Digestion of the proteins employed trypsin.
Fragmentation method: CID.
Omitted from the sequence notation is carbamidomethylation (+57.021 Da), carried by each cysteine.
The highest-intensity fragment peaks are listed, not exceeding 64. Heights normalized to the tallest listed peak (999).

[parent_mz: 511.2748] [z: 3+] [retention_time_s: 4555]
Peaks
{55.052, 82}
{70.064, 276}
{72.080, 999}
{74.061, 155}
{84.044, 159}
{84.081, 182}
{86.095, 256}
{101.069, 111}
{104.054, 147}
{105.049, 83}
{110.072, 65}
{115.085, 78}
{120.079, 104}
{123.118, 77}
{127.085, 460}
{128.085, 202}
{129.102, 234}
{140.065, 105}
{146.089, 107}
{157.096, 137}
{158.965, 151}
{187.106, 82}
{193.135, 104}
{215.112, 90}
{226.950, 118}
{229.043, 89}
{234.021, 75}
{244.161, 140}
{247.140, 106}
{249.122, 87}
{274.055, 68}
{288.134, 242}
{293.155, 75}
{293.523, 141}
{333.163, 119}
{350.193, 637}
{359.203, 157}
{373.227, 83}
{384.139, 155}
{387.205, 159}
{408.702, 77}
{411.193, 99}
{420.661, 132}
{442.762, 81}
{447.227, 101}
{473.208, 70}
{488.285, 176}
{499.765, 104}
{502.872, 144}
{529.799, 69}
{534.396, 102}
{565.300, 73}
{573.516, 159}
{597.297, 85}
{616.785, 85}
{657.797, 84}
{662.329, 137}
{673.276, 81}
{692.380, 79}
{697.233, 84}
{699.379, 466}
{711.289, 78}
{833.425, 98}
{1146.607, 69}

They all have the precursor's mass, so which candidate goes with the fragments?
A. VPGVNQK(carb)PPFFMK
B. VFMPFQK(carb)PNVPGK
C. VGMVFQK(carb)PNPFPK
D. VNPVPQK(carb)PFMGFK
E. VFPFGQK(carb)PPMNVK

Answer: C
Count the b and y ions that match: 1 for A, 2 for B, 11 for C, 1 for D and 2 for E.

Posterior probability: 90%
Peak labels: immonium P (70.06) | immonium V (72.08) | y1++ (74.06) | immonium Q-NH3 (84.04) | immonium K-NH3 (84.08) | immonium Q (101.07) | immonium M (104.05) | immonium F (120.08) | a2 (129.10) | b2 (157.10) | y2 (244.16) | b3 (288.13) | y5-NH3++ (293.16) | y6++ (350.19) | b4 (387.21) | b7-NH3++ (408.70) | y4 (488.29) | y8++ (499.77) | b6 (662.33) | y6 (699.38) | b7 (833.43)